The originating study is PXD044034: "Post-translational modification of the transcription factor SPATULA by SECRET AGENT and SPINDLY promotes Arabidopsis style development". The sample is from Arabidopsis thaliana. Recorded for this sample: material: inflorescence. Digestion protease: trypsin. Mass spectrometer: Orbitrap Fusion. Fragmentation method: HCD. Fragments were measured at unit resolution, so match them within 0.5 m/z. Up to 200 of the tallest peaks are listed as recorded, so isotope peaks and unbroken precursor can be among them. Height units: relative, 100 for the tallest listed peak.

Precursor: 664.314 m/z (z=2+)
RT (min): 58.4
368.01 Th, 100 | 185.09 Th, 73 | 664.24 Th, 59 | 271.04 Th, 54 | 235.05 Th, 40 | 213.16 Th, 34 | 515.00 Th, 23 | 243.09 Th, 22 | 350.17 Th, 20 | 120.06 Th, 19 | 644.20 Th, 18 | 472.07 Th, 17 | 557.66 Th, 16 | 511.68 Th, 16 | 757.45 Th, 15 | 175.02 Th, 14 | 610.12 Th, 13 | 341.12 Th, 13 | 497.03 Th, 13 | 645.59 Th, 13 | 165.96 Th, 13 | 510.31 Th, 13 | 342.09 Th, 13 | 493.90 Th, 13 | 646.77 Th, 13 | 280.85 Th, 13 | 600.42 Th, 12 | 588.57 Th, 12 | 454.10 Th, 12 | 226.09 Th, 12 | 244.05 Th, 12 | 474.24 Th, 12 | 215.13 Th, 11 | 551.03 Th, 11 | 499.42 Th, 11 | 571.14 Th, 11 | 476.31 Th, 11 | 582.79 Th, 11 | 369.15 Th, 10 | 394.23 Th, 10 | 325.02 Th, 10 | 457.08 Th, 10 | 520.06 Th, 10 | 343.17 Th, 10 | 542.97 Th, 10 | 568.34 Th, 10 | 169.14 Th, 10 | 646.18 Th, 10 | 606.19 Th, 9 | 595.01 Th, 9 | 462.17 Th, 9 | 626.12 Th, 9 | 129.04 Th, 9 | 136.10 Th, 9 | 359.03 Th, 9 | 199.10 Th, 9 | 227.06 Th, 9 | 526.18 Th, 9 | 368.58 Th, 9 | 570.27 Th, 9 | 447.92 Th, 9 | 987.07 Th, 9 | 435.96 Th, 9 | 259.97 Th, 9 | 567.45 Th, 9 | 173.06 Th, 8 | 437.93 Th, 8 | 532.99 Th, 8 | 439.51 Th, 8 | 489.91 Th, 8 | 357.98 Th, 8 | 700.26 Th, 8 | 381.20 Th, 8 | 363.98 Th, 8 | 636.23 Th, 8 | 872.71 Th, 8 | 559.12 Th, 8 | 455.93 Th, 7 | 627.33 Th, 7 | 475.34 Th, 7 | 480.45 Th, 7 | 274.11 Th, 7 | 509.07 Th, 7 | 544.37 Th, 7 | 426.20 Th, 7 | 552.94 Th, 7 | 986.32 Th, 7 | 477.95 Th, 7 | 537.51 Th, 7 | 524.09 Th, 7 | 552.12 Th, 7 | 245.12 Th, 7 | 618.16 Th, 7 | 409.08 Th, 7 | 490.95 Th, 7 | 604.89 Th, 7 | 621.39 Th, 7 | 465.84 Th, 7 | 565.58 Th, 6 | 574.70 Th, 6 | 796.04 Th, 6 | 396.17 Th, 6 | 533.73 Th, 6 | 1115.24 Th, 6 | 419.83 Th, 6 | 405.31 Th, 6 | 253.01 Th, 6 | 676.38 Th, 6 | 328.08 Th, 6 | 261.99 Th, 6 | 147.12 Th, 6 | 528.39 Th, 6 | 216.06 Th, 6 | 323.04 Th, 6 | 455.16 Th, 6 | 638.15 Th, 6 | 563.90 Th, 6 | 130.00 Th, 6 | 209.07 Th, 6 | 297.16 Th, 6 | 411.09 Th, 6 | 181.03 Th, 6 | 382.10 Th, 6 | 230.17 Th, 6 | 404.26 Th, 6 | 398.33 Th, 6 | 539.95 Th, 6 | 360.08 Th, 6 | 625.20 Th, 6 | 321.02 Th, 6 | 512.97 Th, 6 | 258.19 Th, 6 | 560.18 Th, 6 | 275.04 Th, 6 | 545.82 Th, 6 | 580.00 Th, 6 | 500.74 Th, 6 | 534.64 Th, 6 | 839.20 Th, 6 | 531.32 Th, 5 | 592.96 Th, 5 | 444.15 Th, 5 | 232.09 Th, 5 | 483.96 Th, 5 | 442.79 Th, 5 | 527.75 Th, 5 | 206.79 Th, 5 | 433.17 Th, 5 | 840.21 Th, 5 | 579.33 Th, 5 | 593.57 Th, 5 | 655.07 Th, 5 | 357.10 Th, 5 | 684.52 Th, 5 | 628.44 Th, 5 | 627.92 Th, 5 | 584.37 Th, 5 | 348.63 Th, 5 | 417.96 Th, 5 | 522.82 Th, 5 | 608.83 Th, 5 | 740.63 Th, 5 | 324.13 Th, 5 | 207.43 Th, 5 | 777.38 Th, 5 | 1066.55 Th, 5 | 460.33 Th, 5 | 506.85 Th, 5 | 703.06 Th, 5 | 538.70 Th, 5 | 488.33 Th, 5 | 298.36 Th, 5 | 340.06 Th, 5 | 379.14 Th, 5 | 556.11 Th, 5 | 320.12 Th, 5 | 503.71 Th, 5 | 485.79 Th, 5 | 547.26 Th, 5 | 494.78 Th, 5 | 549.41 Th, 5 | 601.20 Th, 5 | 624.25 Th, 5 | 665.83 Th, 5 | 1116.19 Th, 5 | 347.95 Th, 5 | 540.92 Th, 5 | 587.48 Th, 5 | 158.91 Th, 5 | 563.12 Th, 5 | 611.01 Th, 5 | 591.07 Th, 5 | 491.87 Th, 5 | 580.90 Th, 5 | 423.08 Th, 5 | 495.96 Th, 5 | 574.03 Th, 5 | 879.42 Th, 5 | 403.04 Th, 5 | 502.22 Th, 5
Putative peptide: VLENDLEFPHD (99%)
Calculated mass: 1326.6092 Da
Cleavages seen: 7 of 10
Cleavage: one end was not made by the enzyme
Peak identities: 120.06 [Imm-F]; 185.09 [a_2+]; 213.16 [b_2+]; 271.04 [y_2+]; 368.01 [y_3+]; 493.90 [y_8++]; 515.00 [y_4+]; 571.14 [b_5+]; 644.20 [y_5+]; 757.45 [y_6+]; 986.32 [y_8+]